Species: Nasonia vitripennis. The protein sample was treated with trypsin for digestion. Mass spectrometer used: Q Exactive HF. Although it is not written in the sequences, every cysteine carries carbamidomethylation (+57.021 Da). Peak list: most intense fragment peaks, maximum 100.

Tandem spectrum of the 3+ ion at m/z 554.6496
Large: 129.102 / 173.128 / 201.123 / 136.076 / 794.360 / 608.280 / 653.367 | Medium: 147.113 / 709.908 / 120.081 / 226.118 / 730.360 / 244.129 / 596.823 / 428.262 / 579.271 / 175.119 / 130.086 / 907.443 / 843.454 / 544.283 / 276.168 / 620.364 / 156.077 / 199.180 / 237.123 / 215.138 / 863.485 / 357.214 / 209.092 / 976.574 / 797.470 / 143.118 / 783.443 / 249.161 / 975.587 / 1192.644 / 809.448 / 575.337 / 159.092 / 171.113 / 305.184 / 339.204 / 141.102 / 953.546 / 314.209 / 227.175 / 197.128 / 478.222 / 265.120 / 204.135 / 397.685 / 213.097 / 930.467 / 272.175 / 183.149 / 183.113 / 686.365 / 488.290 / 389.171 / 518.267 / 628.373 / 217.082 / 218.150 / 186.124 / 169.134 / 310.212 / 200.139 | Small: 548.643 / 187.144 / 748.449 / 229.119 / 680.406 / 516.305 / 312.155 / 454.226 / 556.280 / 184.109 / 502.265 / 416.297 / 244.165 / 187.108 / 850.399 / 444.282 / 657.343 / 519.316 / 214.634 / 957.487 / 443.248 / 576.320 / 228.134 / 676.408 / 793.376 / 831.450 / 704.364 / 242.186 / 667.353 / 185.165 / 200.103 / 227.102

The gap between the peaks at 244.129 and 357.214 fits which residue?
Delta = 113.085; match: leucine or isoleucine (L/I) (residue mass 113.084).

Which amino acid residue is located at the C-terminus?
That is lysine (K).

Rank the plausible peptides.
- DKILSEIDKTTISAK (0.99)

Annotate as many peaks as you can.
  147.113 y1
  218.150 y2
  305.184 y3
  519.316 y5
  620.364 y6
  748.449 y7
  863.485 y8
  976.574 y9
  1192.644 y11
  596.823 y11++
  653.367 y12++
  709.908 y13++
  516.305 y14+++
  244.129 b2
  357.214 b3
  686.365 b6
  129.102 y1-H2O
  130.086 y1-NH3
  200.139 y2-H2O
  201.123 y2-NH3
  226.118 b2-H2O
  227.102 b2-NH3
  339.204 b3-H2O
  548.643 precursor-H2O+++
  314.209 ILS internal
  443.248 ILSE internal
  444.282 KTTI internal